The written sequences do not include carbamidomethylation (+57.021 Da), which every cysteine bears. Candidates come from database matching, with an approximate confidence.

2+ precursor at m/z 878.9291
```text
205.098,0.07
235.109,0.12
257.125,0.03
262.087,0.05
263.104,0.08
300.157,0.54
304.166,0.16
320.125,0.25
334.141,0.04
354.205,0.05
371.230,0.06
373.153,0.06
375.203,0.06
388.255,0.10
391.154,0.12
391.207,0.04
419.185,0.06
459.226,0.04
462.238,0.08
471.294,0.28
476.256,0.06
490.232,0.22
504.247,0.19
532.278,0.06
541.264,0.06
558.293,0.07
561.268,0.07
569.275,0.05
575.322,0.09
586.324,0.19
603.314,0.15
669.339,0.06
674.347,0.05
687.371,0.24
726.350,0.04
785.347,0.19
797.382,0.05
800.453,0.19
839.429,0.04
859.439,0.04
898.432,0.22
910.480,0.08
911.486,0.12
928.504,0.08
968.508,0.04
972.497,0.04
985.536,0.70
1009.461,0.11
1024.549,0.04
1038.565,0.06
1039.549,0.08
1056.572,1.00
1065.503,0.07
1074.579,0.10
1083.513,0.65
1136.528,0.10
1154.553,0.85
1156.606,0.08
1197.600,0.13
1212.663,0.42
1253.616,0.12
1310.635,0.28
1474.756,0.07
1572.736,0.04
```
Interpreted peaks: 205.098 int. FG; 235.109 int. DF-CO; 257.125 int. AGQ; 263.104 int. DF; 300.157 b3; 304.166 int. FGV; 320.125 int. DFG; 334.141 int. ADF; 371.230 y3-NH3; 375.203 int. FGVA; 388.255 y3; 471.294 y4-H3PO4; 504.247 b5; 569.275 y4; 575.322 a6; 586.324 y5-H3PO4; 603.314 b6; 674.347 b7; 687.371 y6-H3PO4; 785.347 y6; 800.453 y7-H3PO4; 859.439 b9; 898.432 y7; 928.504 y8-H3PO4; 985.536 y9-H3PO4; 1009.461 y8-NH3; 1056.572 y10-H3PO4; 1065.503 y9-H2O; 1083.513 y9; 1136.528 y10-H2O; 1154.553 y10; 1212.663 y12-H3PO4; 1253.616 y11; 1310.635 y12; 1474.756 y14-H3PO4; 1572.736 y14
Peptide call: LADFGVAGQLTDT(ph)QIK
Confidence: 99%
Lower-ranked matches: none
Modifications: phosphorylation on T13
Calculated monoisotopic mass: 1755.8444 Da
Mass error: -0.4 ppm
Bond coverage: 10 of 15
Observed mass: 1755.844 Da
Stretches of unproven order: L1-A2, G8-Q9, T11-D12, Q14-K16

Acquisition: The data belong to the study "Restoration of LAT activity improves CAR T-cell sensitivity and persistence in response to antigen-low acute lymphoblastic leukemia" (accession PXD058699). The sample was sourced from Homo sapiens. The digesting enzyme was trypsin. Instrument: Q Exactive HF-X. Fragments with a clear isotope pattern were recalculated as singly charged ions.